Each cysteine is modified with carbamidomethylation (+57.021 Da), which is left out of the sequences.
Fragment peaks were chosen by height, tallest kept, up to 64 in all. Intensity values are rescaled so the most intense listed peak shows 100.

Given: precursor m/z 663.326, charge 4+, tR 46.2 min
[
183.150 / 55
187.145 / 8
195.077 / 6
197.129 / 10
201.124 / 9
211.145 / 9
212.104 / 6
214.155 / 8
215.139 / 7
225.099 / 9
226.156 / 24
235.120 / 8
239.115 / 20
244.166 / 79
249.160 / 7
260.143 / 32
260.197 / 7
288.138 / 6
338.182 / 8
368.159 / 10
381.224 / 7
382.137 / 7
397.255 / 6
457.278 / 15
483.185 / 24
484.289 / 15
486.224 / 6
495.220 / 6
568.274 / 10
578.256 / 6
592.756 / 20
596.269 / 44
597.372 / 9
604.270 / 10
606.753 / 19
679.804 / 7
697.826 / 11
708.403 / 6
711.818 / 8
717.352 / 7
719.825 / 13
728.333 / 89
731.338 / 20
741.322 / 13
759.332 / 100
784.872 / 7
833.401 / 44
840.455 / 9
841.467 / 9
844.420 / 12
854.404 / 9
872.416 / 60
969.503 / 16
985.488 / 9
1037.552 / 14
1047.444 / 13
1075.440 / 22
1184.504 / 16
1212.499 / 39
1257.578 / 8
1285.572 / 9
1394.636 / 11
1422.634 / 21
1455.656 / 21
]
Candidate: THEDLYIIPIPNCDRNGNFHPK
Estimated probability: 99%
Calculated mass: 2649.2758 Da; Intensity explained: 63%; Bonds covered: 13 of 21; Protein match: Insulin-like growth factor-binding protein 4 (IGFBP4, P22692); Residues: 192-213; Taxon: Homo sapiens; Observed mass: 2649.275 Da; Order taken from the database: T1-H2, N12-D14, R15-F19, P21-K22
Annotation:
[
183.150 / 55 = int(IP-CO)
187.145 / 8 = ?
195.077 / 6 = ?
197.129 / 10 = ?
201.124 / 9 = ?
211.145 / 9 = int(IP)
212.104 / 6 = int(PN)
214.155 / 8 = ?
215.139 / 7 = ?
225.099 / 9 = ?
226.156 / 24 = y2-H2O
235.120 / 8 = int(HP)
239.115 / 20 = b2
244.166 / 79 = y2
249.160 / 7 = ?
260.143 / 32 = ?
260.197 / 7 = ?
288.138 / 6 = ?
338.182 / 8 = ?
368.159 / 10 = b3
381.224 / 7 = y3
382.137 / 7 = int(HED)
397.255 / 6 = ?
457.278 / 15 = ?
483.185 / 24 = b4
484.289 / 15 = ?
486.224 / 6 = ?
495.220 / 6 = int(HEDL)
568.274 / 10 = a5
578.256 / 6 = b5-H2O
592.756 / 20 = ?
596.269 / 44 = b5
597.372 / 9 = ?
604.270 / 10 = ?
606.753 / 19 = ?
679.804 / 7 = y11^2
697.826 / 11 = ?
708.403 / 6 = ?
711.818 / 8 = ?
717.352 / 7 = ?
719.825 / 13 = y12-NH3^2
728.333 / 89 = y12^2
731.338 / 20 = a6
741.322 / 13 = b6-H2O
759.332 / 100 = b6
784.872 / 7 = y13^2
833.401 / 44 = y14^2
840.455 / 9 = ?
841.467 / 9 = ?
844.420 / 12 = a7
854.404 / 9 = b7-H2O
872.416 / 60 = b7
969.503 / 16 = y8
985.488 / 9 = ?
1037.552 / 14 = ?
1047.444 / 13 = ?
1075.440 / 22 = ?
1184.504 / 16 = ?
1212.499 / 39 = ?
1257.578 / 8 = ?
1285.572 / 9 = ?
1394.636 / 11 = ?
1422.634 / 21 = ?
1455.656 / 21 = y12
]

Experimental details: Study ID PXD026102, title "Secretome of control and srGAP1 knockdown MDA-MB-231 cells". The sample material stems from Homo sapiens. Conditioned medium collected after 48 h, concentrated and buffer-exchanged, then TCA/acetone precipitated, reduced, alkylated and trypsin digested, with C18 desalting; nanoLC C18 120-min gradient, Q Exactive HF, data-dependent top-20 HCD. Enzyme used for proteolysis: trypsin. Acquisition was done on Q Exactive HF.